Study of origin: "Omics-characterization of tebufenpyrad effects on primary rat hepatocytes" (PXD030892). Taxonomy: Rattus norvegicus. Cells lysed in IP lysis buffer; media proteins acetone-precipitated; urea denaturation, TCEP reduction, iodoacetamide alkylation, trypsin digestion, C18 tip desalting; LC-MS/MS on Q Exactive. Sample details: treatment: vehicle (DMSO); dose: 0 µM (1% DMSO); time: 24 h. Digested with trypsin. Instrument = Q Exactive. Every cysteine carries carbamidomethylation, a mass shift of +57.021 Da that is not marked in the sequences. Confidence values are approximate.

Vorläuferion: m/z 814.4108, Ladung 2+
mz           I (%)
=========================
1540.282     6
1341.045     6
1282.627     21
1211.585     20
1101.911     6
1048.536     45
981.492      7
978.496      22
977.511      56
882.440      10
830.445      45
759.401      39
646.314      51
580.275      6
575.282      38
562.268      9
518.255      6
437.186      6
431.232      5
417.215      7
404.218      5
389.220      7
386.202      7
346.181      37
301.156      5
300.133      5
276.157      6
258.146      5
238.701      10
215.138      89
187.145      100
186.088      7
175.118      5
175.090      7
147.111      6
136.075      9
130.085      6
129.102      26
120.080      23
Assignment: TLMAYAFALAGNQEK
Certainty: 99%
Alternative assignments: -
Modified residues: none
Formula: C73H114N18O22S
Precursor error: -0.3 ppm
Bonds covered: 13 of 14
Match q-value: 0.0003
Neutral mass: 1626.807 Da
Order not fixed by the main ion series: T1-L2
Ion assignments: y1 147.111, y2 276.157, y3 404.218, y4 518.255, y5 575.282, y6 646.314, y7 759.401, y8 830.445, y9 977.511, y10 1048.536, y11 1211.585, y12 1282.627, b2 215.138, b3 346.181, b4 417.215, b5 580.275, y1-H2O 129.102, y1-NH3 130.085, y2-H2O 258.146, y3-H2O 386.202, b5-H2O 562.268, a2 187.145, a4 389.220, int. MAYA 437.186, imm(F) 120.080, imm(Y) 136.075